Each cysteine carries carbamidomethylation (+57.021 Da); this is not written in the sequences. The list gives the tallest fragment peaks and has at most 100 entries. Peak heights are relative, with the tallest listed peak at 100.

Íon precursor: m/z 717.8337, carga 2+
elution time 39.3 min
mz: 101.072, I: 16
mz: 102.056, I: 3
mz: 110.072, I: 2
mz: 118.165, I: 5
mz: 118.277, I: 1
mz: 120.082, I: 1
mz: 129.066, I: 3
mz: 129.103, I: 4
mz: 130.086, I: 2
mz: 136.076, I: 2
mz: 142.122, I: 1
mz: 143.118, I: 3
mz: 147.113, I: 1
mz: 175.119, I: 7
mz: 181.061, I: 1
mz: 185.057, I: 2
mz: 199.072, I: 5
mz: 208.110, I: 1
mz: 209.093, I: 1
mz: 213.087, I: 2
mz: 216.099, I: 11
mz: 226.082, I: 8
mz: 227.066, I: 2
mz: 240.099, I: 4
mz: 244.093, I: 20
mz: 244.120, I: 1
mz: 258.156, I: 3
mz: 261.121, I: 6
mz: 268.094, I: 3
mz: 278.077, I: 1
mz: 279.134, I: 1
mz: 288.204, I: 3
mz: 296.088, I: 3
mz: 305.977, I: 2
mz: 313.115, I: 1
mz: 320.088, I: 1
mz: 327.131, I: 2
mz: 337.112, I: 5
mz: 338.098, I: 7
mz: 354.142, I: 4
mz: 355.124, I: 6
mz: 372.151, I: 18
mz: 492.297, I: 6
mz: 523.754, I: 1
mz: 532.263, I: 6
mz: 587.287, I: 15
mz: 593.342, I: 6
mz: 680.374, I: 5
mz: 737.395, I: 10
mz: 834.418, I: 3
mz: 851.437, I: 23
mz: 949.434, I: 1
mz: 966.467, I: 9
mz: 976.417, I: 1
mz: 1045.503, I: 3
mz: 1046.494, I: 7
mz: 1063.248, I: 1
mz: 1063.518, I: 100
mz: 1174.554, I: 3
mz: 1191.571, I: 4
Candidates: {"NEQPDNGSTGFLR": "99%"}
Modified residues: none
Elemental formula: C59H91N19O23
Precursor mass error: -0.5 ppm
Bond coverage: 10 of 12
Protein match: Transmembrane protein (CD630_35220, Q181C2)
Species: Clostridioides difficile
Stretches of unproven order: N1-E2, G10-F11
Peak annotations: 101.07 is immonium Q, 102.06 is immonium E, 120.08 is immonium F, 175.12 is y1, 213.09 is internal PD, 216.10 is a2, 226.08 is b2-H2O, 227.07 is b2-NH3, 244.09 is b2, 288.20 is y2, 327.13 is internal PDN, 354.14 is b3-H2O, 355.12 is b3-NH3, 372.15 is b3, 492.30 is y4, 523.75 is y10-NH3++, 532.26 is y10++, 587.29 is y11-H2O++, 593.34 is y5, 680.37 is y6, 737.40 is y7, 834.42 is y8-NH3, 851.44 is y8, 949.43 is y9-NH3, 966.47 is y9, 1045.50 is y10-H2O, 1046.49 is y10-NH3, 1063.52 is y10, 1174.55 is y11-NH3, 1191.57 is y11

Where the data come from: The biological source of the sample is Clostridioides difficile 630. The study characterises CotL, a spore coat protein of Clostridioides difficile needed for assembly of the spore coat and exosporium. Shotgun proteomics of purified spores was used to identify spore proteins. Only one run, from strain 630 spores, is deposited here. Recorded for this sample: strain: 630; material: spores; extract: total spore proteins, urea 8 M. Cleavage enzyme: trypsin. Instrument = Q Exactive HF; fragmentation = HCD.